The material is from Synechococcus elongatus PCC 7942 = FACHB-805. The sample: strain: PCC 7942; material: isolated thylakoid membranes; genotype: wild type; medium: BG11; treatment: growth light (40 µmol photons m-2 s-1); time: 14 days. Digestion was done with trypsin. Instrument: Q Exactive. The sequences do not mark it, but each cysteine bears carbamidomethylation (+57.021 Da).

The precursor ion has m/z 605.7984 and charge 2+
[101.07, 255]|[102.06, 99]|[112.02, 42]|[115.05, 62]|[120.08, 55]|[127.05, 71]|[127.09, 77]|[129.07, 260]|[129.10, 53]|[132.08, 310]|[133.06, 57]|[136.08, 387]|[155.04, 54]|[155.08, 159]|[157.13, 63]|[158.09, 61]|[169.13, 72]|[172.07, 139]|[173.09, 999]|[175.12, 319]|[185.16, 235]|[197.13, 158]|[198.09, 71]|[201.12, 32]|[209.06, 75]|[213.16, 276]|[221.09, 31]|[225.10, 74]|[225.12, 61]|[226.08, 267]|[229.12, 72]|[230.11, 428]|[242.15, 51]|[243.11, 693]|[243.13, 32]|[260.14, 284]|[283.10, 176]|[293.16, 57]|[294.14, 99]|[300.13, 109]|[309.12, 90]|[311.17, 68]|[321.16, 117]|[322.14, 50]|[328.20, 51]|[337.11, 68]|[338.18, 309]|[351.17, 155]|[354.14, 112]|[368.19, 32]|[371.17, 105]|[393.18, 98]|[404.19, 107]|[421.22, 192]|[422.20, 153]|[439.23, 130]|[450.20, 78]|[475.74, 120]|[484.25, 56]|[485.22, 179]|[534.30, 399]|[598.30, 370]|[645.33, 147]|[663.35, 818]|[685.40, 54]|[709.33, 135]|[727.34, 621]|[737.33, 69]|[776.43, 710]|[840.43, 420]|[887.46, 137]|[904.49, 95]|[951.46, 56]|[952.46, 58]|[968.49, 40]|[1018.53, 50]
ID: AGNQLELM[+15.9949]YR
Estimated probability: 0.99
Modified residues: oxidation on M8
Chemical formula: C51H83N15O17S
Precursor error: +0.9 ppm
Explained intensity: 56%
Cleavages seen: 8 of 9
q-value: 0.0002
Annotation: 175.12 (y1) | 338.18 (y2) | 485.22 (y3) | 598.30 (y4) | 727.34 (y5) | 840.43 (y6) | 968.49 (y7) | 129.07 (b2) | 243.11 (b3) | 371.17 (b4) | 484.25 (b5) | 158.09 (y1-NH3) | 321.16 (y2-NH3) | 421.22 (y3-CH4SO) | 534.30 (y4-CH4SO) | 663.35 (y5-CH4SO) | 709.33 (y5-H2O) | 776.43 (y6-CH4SO) | 904.49 (y7-CH4SO) | 951.46 (y7-NH3) | 475.74 (y7-H2O²⁺) | 1018.53 (y8-CH4SO) | 225.10 (b3-H2O) | 226.08 (b3-NH3) | 354.14 (b4-NH3) | 101.07 (a2) | 300.13 (internal GNQ) | 102.06 (imm. E) | 136.08 (imm. Y) | 952.46 (y7-NH3 M+1)